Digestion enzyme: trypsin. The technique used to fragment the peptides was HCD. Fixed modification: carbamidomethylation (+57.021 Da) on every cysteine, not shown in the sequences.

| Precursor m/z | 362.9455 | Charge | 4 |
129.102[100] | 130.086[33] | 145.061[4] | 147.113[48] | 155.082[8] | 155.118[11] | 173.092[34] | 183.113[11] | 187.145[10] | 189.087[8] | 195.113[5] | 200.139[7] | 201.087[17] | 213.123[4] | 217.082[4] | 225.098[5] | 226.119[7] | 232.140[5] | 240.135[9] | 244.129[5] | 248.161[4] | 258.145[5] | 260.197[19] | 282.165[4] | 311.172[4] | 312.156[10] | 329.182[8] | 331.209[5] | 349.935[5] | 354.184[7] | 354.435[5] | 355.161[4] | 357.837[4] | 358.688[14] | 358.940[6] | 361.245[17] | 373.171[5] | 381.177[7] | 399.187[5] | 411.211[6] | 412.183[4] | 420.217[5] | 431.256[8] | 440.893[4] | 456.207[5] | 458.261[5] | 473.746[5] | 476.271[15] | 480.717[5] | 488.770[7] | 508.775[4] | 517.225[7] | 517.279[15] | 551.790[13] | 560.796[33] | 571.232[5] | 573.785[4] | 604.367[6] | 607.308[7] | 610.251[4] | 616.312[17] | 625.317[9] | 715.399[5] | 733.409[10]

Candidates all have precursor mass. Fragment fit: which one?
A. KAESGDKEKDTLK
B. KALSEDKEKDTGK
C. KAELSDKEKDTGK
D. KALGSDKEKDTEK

The peptide is KAESGDKEKDTLK (A). Matched b and y ions per candidate: 14 for A, 6 for B, 8 for C and 4 for D.

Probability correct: 99%
Identified fragments:
- 147.113: y1
- 260.197: y2
- 361.245: y3
- 476.271: y4
- 604.367: y5
- 733.409: y6
- 431.256: y7^2
- 488.770: y8^2
- 517.279: y9^2
- 560.796: y10^2
- 625.317: y11^2
- 440.893: y12^3
- 200.139: b2
- 329.182: b3
- 129.102: y1-H2O
- 130.086: y1-NH3
- 458.261: y4-H2O
- 715.399: y6-H2O
- 551.790: y10-H2O^2
- 616.312: y11-H2O^2
- 183.113: b2-NH3
- 311.172: b3-H2O
- 312.156: b3-NH3
- 399.187: b4-NH3
- 456.207: b5-NH3
- 571.232: b6-NH3
- 145.061: int. SG
- 173.092: int. AE-CO
- 189.087: int. ES-CO
- 201.087: int. AE
- 217.082: int. ES
- 240.135: int. KE-H2O
- 244.129: int. DK
- 258.145: int. KE
- 355.161: int. DKE-H2O
- 373.171: int. DKE